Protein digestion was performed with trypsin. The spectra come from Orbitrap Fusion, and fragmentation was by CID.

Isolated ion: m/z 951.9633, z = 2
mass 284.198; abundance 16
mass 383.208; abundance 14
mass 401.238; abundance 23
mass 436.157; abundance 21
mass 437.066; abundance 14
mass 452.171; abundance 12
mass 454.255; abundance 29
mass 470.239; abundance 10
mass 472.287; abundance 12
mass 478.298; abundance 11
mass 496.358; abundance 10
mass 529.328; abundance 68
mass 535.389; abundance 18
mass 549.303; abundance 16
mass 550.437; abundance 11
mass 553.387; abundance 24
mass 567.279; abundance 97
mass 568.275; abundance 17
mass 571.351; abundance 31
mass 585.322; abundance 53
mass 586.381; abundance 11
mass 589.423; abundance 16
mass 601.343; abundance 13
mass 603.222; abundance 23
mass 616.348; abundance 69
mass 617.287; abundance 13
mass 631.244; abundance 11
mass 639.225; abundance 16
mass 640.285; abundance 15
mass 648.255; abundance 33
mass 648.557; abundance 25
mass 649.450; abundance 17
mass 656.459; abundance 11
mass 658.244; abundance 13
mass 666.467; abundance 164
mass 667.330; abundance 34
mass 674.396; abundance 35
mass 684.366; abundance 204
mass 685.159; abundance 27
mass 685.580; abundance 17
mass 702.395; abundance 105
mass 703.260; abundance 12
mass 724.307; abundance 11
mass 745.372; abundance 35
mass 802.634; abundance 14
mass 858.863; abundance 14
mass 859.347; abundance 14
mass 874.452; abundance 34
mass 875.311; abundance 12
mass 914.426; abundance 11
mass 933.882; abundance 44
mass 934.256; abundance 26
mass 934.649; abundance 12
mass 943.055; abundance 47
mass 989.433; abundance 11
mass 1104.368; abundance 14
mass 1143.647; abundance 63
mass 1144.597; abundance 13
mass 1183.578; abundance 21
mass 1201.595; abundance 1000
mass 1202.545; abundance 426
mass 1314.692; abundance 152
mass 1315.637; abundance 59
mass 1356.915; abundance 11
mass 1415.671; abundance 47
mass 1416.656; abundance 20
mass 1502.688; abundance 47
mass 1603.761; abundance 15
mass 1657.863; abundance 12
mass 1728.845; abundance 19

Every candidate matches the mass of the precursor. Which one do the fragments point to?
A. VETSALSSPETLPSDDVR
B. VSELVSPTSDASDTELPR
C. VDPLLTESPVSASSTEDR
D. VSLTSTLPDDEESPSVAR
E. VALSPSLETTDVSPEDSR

The answer is VSLTSTLPDDEESPSVAR, option D. For the b and y ions, the match counts are 3 for A, 1 for B, 2 for C, 11 for D and 2 for E.

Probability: 0.99
Ion assignments: 529.328 [y5] | 616.348 [y6] | 745.372 [y7] | 874.452 [y8] | 989.433 [y9] | 1415.671 [y13] | 1502.688 [y14] | 1603.761 [y15] | 401.238 [b4] | 702.395 [b7] | 1728.845 [b17] | 684.366 [b7-H2O] | 1416.656 [y13 isotope]